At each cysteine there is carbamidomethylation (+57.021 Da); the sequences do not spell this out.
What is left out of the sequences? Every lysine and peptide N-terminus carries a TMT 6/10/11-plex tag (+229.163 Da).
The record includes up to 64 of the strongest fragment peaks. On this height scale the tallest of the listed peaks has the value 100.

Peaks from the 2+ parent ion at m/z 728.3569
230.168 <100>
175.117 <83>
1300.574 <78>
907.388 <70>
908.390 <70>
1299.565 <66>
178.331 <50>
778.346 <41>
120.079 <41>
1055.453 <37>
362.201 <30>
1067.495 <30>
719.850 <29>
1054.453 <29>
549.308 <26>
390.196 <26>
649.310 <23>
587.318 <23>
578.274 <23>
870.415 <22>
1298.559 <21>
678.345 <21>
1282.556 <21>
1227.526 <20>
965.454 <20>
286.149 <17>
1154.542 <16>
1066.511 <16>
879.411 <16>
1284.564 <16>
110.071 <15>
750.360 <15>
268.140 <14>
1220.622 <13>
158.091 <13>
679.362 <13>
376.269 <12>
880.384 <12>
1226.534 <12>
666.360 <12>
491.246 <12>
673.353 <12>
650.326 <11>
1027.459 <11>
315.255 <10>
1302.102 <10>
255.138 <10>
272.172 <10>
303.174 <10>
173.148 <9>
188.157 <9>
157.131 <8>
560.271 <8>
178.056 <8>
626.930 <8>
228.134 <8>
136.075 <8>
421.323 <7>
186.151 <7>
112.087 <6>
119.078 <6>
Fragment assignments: 230.17 cleaved tag | 175.12 y(1) | 907.39 b(6) | 908.39 b(6) M+1 | 778.35 b(5) | 120.08 immonium F | 1055.45 b(7) M+1 | 362.20 a(1) | 1054.45 b(7) | 549.31 y(4) | 390.20 b(1) | 649.31 b(4) | 578.27 b(3) | 678.35 y(5) | 965.45 y(8) | 286.15 y(2)-NH3 | 1066.51 y(9) | 750.36 a(5) | 158.09 y(1)-NH3 | 491.25 b(2) | 303.17 y(2) | 560.27 b(3)-H2O | 112.09 immonium R-NH3
Interpretation: CTSAEEFVQR (almost certain, 99%)
Molecular formula: C58[13C]4H99N16[15N]O21S | Calculated mass: 1454.7027 Da | Share of listed intensity explained: 53% | From protein: Pre-mRNA-splicing factor ATP-dependent RNA helicase DHX16 (DHX16, O60231) | Residues: 37-46 | Taxon: Homo sapiens

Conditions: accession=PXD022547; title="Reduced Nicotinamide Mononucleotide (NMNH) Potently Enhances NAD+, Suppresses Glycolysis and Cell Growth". Material from Homo sapiens was analysed. Recorded for this sample: material: cultured cells. The proteins had been digested by trypsin. Instrument: Orbitrap Fusion Lumos; fragmentation: HCD.